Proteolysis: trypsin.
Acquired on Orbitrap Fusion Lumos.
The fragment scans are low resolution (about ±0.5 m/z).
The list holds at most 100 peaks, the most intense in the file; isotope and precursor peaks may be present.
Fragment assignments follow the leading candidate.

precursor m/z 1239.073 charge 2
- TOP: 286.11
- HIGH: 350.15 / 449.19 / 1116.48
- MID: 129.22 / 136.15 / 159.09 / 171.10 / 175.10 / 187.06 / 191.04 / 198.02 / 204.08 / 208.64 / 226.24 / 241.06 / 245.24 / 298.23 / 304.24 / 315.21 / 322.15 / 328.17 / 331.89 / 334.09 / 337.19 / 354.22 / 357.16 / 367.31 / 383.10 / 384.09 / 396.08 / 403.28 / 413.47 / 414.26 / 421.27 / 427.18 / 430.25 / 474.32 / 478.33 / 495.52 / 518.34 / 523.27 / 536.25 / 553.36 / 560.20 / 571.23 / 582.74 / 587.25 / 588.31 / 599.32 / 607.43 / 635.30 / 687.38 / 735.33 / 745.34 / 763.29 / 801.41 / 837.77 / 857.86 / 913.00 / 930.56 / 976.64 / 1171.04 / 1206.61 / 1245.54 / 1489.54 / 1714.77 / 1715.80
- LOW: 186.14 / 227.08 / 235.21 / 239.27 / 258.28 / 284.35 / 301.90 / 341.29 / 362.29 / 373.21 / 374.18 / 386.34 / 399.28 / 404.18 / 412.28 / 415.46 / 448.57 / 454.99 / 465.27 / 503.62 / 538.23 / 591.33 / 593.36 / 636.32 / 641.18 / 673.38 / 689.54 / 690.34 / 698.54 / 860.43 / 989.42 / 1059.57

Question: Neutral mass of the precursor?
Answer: The value is 2476.131 Da, the product of (m/z − 1.00728) and 2.

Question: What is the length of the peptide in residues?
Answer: Peptide length = 21 residues.

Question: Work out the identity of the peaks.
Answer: y1 +R at 175.10 | y2 +E at 304.24 | y3 +V at 403.28 | y4 +A at 474.32 | y5 +N at 588.31 | y6 +V at 687.38 | y7 +N at 801.41 | y8 +E at 930.56 | y9 +E at 1059.57 | y10 +G at 1116.48 | y11 +E at 1245.54 | y13 +PF at 1489.54 | y15 +PQ at 1714.77 | y15++ at 857.86 | b2 +DA at 187.06 | b3 +V at 286.11 | b4 +Y at 449.19 | b5 +W at 635.30 | b6 +Q at 763.29 | b7 +P at 860.43 | y5-NH3 at 571.23 | y16-H2O++ at 913.00 | b6-H2O at 745.34 | a3 at 258.28 | a4 at 421.27 | a6 at 735.33 | imm(Y) at 136.15 | b5 isotope at 636.32 | y15 isotope at 1715.80

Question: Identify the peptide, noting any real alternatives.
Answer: DAVYWQPQPFEGEENVNAVER
Estimated confidence: 99%